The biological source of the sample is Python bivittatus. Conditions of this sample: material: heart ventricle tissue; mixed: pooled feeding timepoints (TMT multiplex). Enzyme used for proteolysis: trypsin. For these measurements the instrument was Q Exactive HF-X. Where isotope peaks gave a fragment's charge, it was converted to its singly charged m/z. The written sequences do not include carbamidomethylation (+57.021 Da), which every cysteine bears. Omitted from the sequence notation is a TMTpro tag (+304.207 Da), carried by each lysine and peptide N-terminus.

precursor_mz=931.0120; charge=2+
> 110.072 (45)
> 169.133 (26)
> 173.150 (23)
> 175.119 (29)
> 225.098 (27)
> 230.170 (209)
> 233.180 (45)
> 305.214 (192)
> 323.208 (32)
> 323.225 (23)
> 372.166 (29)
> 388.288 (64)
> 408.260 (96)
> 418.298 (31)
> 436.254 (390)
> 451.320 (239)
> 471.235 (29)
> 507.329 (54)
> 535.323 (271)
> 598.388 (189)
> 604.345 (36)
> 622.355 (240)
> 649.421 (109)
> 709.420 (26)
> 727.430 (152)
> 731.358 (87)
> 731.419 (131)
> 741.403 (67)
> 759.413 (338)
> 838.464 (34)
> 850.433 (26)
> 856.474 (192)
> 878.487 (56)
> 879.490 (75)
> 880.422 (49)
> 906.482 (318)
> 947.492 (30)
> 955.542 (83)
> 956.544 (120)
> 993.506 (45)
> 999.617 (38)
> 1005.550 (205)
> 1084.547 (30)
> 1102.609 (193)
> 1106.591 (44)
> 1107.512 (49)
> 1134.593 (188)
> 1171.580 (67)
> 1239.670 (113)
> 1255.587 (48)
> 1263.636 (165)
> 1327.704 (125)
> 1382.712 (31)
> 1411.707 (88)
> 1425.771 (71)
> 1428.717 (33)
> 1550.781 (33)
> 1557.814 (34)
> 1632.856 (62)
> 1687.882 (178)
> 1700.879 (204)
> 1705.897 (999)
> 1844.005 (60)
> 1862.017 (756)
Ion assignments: 451.320: y1 +K, 598.388: y2 +F, 727.430: y3 +E, 856.474: y4 +E, 955.542: y5 +V, 1102.609: y6 +F, 1239.670: y7 +H, 1425.771: y9 +VS, 436.254: b1 +M, 535.323: b2 +V, 622.355: b3 +S, 759.413: b4 +H, 906.482: b5 +F, 1005.550: b6 +V, 1134.593: b7 +E, 1263.636: b8 +E, 709.420: y3-H2O, 838.464: y4-H2O, 604.345: b3-H2O, 741.403: b4-H2O, 408.260: a1, 507.329: a2, 731.419: a4, 878.487: a5, 1106.591: a7, 225.098: int. SH, 372.166: int. SHF, 471.235: int. VSHF, 110.072: imm. H, 305.214: cleaved tag
Hits:
#1 MVSHFVEEFK - high, 99%
Modified residues: only the fixed ones | Chemical formula: C74[13C]14H135N15[15N]4O22S | Monoisotopic mass: 1860.0101 Da | Backbone bonds with an ion: 9 of 9 | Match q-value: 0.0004 | Organism: Python bivittatus